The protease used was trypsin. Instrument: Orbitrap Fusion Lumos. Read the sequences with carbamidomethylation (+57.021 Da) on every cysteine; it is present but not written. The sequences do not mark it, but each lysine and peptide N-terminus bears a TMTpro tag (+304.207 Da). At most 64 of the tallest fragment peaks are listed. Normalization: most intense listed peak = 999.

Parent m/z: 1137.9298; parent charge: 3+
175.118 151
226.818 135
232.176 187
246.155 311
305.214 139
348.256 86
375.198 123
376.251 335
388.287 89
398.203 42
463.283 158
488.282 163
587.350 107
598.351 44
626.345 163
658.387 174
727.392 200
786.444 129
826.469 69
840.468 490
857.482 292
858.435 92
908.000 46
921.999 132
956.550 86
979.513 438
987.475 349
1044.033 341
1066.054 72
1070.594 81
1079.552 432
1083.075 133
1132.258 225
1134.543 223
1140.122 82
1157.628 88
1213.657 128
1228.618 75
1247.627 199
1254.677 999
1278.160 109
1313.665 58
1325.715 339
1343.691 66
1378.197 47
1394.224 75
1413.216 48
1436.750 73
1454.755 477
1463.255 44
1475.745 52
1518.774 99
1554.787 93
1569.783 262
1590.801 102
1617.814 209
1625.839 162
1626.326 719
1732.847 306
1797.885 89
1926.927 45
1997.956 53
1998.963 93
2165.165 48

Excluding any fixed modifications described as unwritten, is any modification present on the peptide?
No.

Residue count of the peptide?
25 amino acid residues.

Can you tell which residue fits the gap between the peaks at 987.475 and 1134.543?
The step is 147.068; phenylalanine (F) has residue mass 147.068 and matches it.

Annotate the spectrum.
1254.677  y12
840.468  b9^2
1454.755  y14
979.513  b11^2
1079.552  b13^2
987.475  b6
1044.033  b12^2
1325.715  y13
376.251  b1
246.155  y2
1732.847  y16
857.482  y8
1569.783  y15
1132.258  precursor-17^3
1134.543  b7
727.392  b4
1247.627  b8
658.387  y6
488.282  y4
626.345  b3
463.283  b2
175.118  y1
305.214  whole tag
1083.075  y17^2
921.999  b10^2
786.444  y7
375.198  y3
1278.160  b17^2
587.350  y5
1518.774  y24^2
858.435  b5
1157.628  y11
956.550  y9
348.256  a1
1070.594  y10
1228.618  b16^2
1436.750  y14-18
1313.665  b18^2
1413.216  b20^2
2165.165  y17
598.351  a3
398.203  internal PSNV

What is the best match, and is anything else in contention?
ASYTMEFLKYDEAPSNVAQAVIEAR
Estimated confidence: firm, 99%

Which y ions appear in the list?
y1, y2, y3, y4, y5, y6, y7, y8, y9, y10, y11, y12, y13, y14, y15, y16, y17 and y24.

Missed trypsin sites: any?
The missed-cleavage count is 1, with no cut after K9.

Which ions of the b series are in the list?
b1, b2, b3, b4, b5, b6, b7, b8, b9, b10, b11, b12, b13, b16, b17, b18 and b20.